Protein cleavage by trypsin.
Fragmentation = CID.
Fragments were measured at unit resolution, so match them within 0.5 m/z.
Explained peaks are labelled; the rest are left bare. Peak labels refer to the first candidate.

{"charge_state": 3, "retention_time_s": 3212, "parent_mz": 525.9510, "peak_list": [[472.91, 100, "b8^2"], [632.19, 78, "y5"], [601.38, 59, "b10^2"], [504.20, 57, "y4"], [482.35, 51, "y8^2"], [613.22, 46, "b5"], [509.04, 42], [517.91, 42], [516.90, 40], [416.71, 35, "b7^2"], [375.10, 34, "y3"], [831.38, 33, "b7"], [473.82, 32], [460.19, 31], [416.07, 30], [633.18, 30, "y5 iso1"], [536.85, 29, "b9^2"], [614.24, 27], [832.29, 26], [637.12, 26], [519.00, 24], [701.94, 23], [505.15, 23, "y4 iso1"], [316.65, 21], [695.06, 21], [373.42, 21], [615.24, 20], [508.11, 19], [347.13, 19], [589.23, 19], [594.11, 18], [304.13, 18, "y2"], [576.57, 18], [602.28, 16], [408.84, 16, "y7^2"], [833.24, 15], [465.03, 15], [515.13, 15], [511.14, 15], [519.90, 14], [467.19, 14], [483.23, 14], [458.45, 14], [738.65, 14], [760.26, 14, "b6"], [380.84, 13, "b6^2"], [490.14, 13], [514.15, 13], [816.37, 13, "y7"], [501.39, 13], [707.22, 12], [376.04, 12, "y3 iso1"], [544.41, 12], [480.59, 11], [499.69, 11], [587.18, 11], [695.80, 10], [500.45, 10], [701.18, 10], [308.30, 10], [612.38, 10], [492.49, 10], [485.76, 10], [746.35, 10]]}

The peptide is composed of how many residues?
Residues: 13.

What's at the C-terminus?
It is arginine (R).

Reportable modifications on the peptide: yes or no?
No reportable modification.

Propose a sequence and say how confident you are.
KEELIFALQEAER
Reliability: near certain, 99%